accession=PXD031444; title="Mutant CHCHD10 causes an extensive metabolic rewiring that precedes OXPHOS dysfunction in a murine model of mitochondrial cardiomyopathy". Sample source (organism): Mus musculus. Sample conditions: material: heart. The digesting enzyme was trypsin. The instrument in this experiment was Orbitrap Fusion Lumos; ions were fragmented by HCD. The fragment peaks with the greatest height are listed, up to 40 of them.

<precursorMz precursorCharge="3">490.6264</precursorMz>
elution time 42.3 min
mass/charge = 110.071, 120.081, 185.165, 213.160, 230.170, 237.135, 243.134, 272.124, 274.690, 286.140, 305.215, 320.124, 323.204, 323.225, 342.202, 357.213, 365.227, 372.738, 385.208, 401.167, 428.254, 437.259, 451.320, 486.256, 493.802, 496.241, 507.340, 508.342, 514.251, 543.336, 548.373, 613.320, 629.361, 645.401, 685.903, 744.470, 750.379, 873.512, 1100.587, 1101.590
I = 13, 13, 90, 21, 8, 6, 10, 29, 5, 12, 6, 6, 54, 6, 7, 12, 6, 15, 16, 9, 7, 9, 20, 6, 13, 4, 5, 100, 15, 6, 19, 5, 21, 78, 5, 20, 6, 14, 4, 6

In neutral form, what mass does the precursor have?
A neutral mass of 1468.857 Da follows from (m/z − 1.00728) × 3.

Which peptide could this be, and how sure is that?
VLGDVIEVHGK(tmtpro) - 99%

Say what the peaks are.
451.320 is y1; 508.342 is y2; 645.401 is y3; 323.204 is y3^2+; 744.470 is y4; 372.738 is y4^2+; 873.512 is y5; 437.259 is y5^2+; 493.802 is y6^2+; 543.336 is y7^2+; 629.361 is y9^2+; 685.903 is y10^2+; 213.160 is b2; 385.208 is b4; 428.254 is y5-H2O^2+; 185.165 is a2; 357.213 is a4; 237.135 is VH internal; 243.134 is IE internal; 272.124 is GDV internal; 286.140 is LGD internal; 342.202 is VIE internal; 110.071 is imm(H); 305.215 is intact tag

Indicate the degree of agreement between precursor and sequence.
Referenced to the computed m/z of 490.6264, the error is 0.0 ppm.

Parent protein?
Alpha-crystallin B chain (Cryab, P23927), residues 93 to 103.

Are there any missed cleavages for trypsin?
None.